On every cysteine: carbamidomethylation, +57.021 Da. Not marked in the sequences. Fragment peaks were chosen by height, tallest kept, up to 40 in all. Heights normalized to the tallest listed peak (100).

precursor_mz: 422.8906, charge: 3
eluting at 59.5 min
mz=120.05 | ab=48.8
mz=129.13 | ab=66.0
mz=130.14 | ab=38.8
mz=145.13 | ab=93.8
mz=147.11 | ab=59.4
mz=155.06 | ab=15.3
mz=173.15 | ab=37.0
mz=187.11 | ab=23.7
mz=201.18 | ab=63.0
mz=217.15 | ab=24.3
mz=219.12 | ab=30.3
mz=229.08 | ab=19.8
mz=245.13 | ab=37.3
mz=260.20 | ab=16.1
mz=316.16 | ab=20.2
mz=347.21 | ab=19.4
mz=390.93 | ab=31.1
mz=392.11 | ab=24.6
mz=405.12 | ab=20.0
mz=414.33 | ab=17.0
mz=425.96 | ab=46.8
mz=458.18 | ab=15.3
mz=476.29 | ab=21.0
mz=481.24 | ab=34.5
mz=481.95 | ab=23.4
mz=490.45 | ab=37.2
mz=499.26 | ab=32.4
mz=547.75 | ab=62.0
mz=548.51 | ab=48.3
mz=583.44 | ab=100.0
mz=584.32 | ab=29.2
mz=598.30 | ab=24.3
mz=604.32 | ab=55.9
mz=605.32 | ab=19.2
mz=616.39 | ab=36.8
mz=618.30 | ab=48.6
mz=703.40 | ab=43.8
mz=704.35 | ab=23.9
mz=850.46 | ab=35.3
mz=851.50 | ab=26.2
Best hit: TADEFVKESLK (confidence 99%)
Modified residues: none
Calculated mass: 1265.6503 Da
Precursor mass error: -0.3 ppm
Share of listed intensity explained: 56%
Bond coverage: 10 of 10
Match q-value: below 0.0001
Organism: Mus musculus
Precursor neutral mass: 1265.650 Da
Explained peaks: y1 at 147.11, y2 at 260.20, y3 at 347.21, y4 at 476.29, y5 at 604.32, y6 at 703.40, y7 at 850.46, y7^2 at 425.96, y8^2 at 490.45, y9^2 at 547.75, y10^2 at 583.44, b2 at 173.15, y1-H2O at 129.13, y4-H2O at 458.18, b2-H2O at 155.06, a2 at 145.13, immonium F at 120.05, y5+i at 605.32, y6+i at 704.35

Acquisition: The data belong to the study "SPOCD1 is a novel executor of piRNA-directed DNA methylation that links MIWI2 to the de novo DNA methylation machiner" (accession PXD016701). Sample: Mus musculus. Sample details: material: foetal testis; time: embryonic day 16.5; genotype: wild type; treatment: benzonase; extract: anti-HA immunoprecipitation. Enzyme: trypsin. The instrument in this experiment was Orbitrap Fusion Lumos; ions were fragmented by HCD. Low-resolution MS/MS; allow 0.5 m/z on fragment masses.